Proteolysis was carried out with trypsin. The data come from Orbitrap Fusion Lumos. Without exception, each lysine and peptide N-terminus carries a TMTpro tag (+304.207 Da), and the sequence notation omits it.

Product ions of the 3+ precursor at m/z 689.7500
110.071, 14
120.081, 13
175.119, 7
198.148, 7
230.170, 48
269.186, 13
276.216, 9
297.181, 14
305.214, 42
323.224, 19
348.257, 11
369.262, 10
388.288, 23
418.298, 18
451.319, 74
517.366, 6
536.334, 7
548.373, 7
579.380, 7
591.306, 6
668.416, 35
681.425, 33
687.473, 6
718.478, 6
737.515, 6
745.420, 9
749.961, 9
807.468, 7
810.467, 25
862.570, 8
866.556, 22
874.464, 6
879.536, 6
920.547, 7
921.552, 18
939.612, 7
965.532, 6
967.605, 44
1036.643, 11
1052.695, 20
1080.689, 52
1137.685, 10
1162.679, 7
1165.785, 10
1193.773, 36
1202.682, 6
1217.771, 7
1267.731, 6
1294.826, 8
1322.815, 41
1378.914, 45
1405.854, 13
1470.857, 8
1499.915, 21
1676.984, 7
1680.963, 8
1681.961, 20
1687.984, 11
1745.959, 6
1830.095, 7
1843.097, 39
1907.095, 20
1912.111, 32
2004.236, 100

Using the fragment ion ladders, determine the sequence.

The 3+ precursor ion, m/z 689.7500, has neutral mass 2066.228 Da.

Take water plus a proton (19.018) as the start and read the y series from the C-terminus:
y1 451.319: +432.301 = K(+304.21)
y3 745.420: +294.101 = possibly F + M(+15.99), or M + Y
y4 874.464: +129.044 = E
Last y -> MH+ (whole peptide): 1192.77 = a stretch that the mass alone does not identify

b ions read from the N-terminal end; the starting point is a proton (1.007):
b1 737.515: +736.508 = K(+304.21) with the terminal +304.21
b2 866.556: +129.041 = E
b3 967.605: +101.049 = T
b4 1080.689: +113.084 = L/I
b5 1193.773: +113.084 = L/I
b6 1322.815: +129.042 = E
Last b -> MH+ - H2O (whole peptide): 726.41 = a stretch that the mass alone does not identify

Reading, N- to C-terminus: KETLLE<gap 294.101>K (unresolved stretches are given as masses). Mass does not tell L from I, so L stands for either.

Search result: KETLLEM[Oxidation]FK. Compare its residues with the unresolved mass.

M[Oxidation]F accounts for the 294.101 gap (calc. 294.104).
Peptide mass: 2066.227 Da (calculated).

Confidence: 99%
Annotation: 451.32 y1, 745.42 y3, 874.46 y4, 737.52 b1, 369.26 b1^2, 866.56 b2, 967.61 b3, 1080.69 b4, 1193.77 b5, 1322.82 b6, 681.43 y3-CH4SO, 810.47 y4-CH4SO, 1137.69 y7-CH4SO, 1405.85 b7-CH4SO, 939.61 a3, 1052.70 a4, 1165.79 a5, 1294.83 a6, 668.42 prec-CH4SO^3, 120.08 immonium F, 305.21 intact tag